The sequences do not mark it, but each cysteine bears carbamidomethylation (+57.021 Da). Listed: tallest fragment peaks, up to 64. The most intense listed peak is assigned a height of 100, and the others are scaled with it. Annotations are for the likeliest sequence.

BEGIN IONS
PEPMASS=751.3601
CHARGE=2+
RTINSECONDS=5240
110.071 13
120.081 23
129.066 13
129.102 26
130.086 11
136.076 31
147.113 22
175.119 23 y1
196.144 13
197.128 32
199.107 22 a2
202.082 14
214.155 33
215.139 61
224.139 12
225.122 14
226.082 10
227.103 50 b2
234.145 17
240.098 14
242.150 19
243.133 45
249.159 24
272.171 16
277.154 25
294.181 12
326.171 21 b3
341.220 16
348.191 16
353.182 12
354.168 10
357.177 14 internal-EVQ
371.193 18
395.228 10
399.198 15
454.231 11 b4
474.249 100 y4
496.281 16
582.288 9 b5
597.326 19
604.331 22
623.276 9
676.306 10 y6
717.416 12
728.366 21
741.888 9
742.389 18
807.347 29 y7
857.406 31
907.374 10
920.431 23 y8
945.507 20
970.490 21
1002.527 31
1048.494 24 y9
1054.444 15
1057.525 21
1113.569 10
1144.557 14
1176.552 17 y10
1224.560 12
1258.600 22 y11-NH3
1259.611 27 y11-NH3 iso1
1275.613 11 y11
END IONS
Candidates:
1. PEVQQIMSDPAMR (0.99)
Modified residues: none | Precursor mass error: -0.6 ppm | Share of listed intensity explained: 31% | Source protein: Stress-induced-phosphoprotein 1 (Stip1, Q60864) | Measured neutral mass: 1500.706 Da | Termini: one end was not made by the enzyme

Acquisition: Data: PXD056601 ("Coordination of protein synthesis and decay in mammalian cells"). Sample from Mus musculus. enzyme=trypsin. Tandem mass spectra were obtained on Orbitrap Exploris 480 by means of HCD fragmentation.